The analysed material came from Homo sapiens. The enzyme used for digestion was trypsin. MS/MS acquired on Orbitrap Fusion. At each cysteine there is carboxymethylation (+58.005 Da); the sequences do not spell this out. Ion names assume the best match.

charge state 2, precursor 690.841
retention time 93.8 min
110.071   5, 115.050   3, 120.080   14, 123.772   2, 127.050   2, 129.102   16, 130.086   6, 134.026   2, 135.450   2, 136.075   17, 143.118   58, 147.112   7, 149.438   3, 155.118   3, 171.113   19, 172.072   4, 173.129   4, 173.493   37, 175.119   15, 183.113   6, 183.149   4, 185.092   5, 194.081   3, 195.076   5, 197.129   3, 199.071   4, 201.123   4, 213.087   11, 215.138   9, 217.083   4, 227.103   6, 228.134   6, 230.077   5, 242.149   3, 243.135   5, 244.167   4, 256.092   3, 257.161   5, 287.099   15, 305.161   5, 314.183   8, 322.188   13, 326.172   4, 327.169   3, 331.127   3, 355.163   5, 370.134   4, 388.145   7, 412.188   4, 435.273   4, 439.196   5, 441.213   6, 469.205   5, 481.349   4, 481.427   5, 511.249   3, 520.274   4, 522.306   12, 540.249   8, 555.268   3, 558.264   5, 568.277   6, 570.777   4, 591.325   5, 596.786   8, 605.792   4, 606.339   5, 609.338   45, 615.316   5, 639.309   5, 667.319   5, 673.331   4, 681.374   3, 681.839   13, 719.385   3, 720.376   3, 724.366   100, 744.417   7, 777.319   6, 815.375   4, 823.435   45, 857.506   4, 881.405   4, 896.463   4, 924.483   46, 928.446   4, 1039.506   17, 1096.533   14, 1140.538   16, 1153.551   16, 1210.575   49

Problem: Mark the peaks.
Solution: 175.119 y1; 322.188 y2; 435.273 y3; 522.306 y4; 609.338 y5; 724.366 y6; 823.435 y7; 924.483 y8; 1039.506 y9; 1096.533 y10; 1153.551 y11; 1210.575 y12; 605.792 y12^2; 171.113 b2; 228.134 b3; 305.161 y2-17; 591.325 y5-18; 511.249 y9-18^2; 568.277 y11-18^2; 596.786 y12-18^2; 439.196 b6-18; 639.309 b8-18; 143.118 a2; 681.839 parent-18^2; 115.050 internal GG; 172.072 internal GGG; 173.129 internal TV-28; 183.113 internal TV-18; 199.071 internal DT-18; 201.123 internal TV; 217.083 internal DT; 230.077 internal GGD; 287.099 internal GGGD; 331.127 internal GGDT; 120.080 imm. F

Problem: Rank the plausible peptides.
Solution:
* GLGGGDTVDSSIFR [99%]

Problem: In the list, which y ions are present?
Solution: y1, y2, y3, y4, y5, y6, y7, y8, y9, y10, y11 and y12.